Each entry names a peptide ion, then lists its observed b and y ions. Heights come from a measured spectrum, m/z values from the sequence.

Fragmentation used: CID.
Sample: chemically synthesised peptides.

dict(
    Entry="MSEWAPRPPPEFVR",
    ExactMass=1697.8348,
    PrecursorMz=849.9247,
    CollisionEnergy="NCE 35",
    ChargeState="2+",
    Mz=[1567.802,1524.730,1480.770,1425.662,1351.727,1278.594,1165.648,1149.551,1094.611,1052.498,997.558,955.445,858.393,841.457,784.404,762.869,744.404,740.888,713.335,702.292,676.367,647.351,639.800,605.239,583.327,575.279,550.298,547.809,534.202,526.753,499.283,478.226,421.256,421.232,348.122,274.187],
    rel=[1,17,1,5,1,34,1,8,3,3,1,1,16,72,4,4,5,6,2,1,100,5,1,9,7,1,1,10,2,1,1,1,26,26,3,1],
    ann=["y13","b13","y12","b12","y11","b11","y10","b10","y9","b9","y8","b8","b7","y7","y13 2+","b13 2+","y6","y12 2+","b12 2+","b6","y11 2+","y5","b11 2+","b5","y10 2+","b10 2+","y4","y9 2+","b4","b9 2+","y8 2+","b8 2+","y3","y7 2+","b3","y2"]
)

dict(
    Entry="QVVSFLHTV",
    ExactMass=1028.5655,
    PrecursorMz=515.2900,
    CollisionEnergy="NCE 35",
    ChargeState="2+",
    Mz=[912.494,901.514,811.446,802.446,703.377,674.387,616.345,561.303,469.277,456.751,451.261,414.235,406.227,401.727,356.193,352.192,327.203,235.142,228.134,219.134],
    rel=[13,1,5,58,100,5,56,1,65,57,12,3,2,57,34,6,8,1,21,7],
    ann=["b8","y8","b7","y7","y6","b6","y5","b5","y4","b8 2+","y8 2+","b4","b7 2+","y7 2+","y3","y6 2+","b3","y4 2+","b2","y2"]
)

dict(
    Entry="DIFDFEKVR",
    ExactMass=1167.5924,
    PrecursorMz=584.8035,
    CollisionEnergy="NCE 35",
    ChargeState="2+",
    Mz=[994.488,940.489,895.420,793.420,767.325,678.393,638.282,531.325,527.290,491.214,470.748,448.213,402.282,397.214,376.187,339.700,274.187,229.118,175.119],
    rel=[5,38,1,33,5,26,2,11,35,6,100,1,15,4,3,7,5,8,2],
    ann=["b8","y7","b7","y6","b6","y5","b5","y4","y8 2+","b4","y7 2+","b7 2+","y3","y6 2+","b3","y5 2+","y2","b2","y1"]
)

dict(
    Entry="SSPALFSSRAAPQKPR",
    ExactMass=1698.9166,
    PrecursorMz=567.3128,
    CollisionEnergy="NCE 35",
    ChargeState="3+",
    Mz=[1357.770,1097.617,1075.553,1010.585,1004.516,933.479,923.553,777.378,767.452,763.434,763.410,714.907,714.883,696.415,690.346,679.389,625.378,622.847,603.314,549.312,538.280,528.325,505.796,467.243,462.280,456.245,400.267,384.230,343.161,313.193,272.172,272.124,175.119,175.071],
    rel=[1,1,3,1,3,1,1,7,3,100,100,22,22,3,4,21,21,50,5,57,25,6,7,6,5,5,2,3,3,9,2,2,4,4],
    ann=["y12","y10","b11","y9","b10","b9","y8","b8","y7","y14 2+","b15 2+","y13 2+","b14 2+","y6","b7","y12 2+","y5","y11 2+","b6","y10 2+","b11 2+","y4","y9 2+","b9 2+","y8 2+","b5","y3","y7 2+","b4","y5 2+","y2","b3","y1","b2"]
)